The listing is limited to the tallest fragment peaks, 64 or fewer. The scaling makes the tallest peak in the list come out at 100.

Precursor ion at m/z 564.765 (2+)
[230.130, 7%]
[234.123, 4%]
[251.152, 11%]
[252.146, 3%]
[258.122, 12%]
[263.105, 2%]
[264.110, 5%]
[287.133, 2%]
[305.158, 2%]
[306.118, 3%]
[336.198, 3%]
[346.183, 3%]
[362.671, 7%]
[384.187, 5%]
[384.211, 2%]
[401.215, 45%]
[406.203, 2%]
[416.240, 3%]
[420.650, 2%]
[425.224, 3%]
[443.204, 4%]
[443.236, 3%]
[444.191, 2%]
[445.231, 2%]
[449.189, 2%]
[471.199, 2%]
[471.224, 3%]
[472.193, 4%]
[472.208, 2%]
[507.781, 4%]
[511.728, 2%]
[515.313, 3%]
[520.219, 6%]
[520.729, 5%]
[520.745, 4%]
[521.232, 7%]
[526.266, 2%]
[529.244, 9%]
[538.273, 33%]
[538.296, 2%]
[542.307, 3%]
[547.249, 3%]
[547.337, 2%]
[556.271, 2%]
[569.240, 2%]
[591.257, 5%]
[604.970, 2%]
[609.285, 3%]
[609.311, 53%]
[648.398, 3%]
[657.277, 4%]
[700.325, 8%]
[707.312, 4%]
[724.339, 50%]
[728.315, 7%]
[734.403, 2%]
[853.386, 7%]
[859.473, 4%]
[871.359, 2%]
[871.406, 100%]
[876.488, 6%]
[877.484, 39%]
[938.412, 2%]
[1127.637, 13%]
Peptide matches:
- AWFDAHPER | 0.99
Modifications: none
Theoretical neutral mass: 1127.5148 Da
Matched intensity: 67%
Cleavages seen: 6 of 8
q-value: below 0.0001
From protein: Uncharacterized protein (CCNA_01135, A0A0H3C776)
Residues: 22-30
Organism: Caulobacter vibrioides
Stretches of unproven order: P7-R9
Assignments:
401.215: y3
538.273: y4
609.311: y5
305.158: y5^2+
724.339: y6
362.671: y6^2+
871.406: y7
529.244: y8^2+
258.122: b2
520.219: b4
591.257: b5
728.315: b6
287.133: y2-17
384.187: y3-17
707.312: y6-17
520.729: y8-17^2+
230.130: a2
700.325: a6
263.105: FD internal
471.199: FDAH internal
521.232: y8-17^2+ isotope

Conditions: Organism: Caulobacter vibrioides NA1000. The sample: strain: NA1000; material: whole cells. Digested with trypsin. Instrument for these spectra: timsTOF Pro.